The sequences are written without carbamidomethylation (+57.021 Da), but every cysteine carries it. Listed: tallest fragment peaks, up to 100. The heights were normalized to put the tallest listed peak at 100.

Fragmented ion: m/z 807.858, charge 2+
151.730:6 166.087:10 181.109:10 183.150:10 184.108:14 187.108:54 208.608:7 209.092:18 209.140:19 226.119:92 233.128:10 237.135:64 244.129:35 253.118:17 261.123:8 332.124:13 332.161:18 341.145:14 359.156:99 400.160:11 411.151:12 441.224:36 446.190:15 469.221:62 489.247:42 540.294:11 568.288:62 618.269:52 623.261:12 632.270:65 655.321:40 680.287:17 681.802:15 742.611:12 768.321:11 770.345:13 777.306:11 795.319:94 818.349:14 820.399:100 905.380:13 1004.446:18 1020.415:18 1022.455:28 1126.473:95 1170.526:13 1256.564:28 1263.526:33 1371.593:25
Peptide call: DKDSFSDPYAHVSF
ID confidence: 0.99
Modified residues: none
Formula: C73H99N17O25
Theoretical neutral mass: 1613.6998 Da
Bonds covered: 10 of 13
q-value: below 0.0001
Measured neutral mass: 1613.701 Da
Residues the ladder does not order: D1-K2, P8-A10
Labelled peaks: [(166.087, "y1"), (187.108, "internal VS"), (209.140, "internal HV-28"), (226.119, "b2-18"), (233.128, "internal PY-28"), (237.135, "internal HV"), (244.129, "b2"), (253.118, "y2"), (261.123, "internal PY"), (332.161, "internal PYA"), (341.145, "b3-18"), (359.156, "b3"), (446.190, "b4"), (469.221, "internal PYAH"), (489.247, "y4"), (568.288, "internal PYAHV"), (623.261, "b11-18^2+"), (632.270, "b11^2+"), (655.321, "internal PYAHVS"), (680.287, "b6"), (681.802, "b12^2+"), (777.306, "b7-18"), (795.319, "b7"), (820.399, "y7"), (1004.446, "y9-18"), (1022.455, "y9"), (1126.473, "b10"), (1256.564, "y11"), (1263.526, "b11"), (1371.593, "y12")]

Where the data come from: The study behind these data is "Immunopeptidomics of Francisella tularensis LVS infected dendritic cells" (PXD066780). The peptides were not produced by a protease digestion step. Instrument for these spectra: Q Exactive.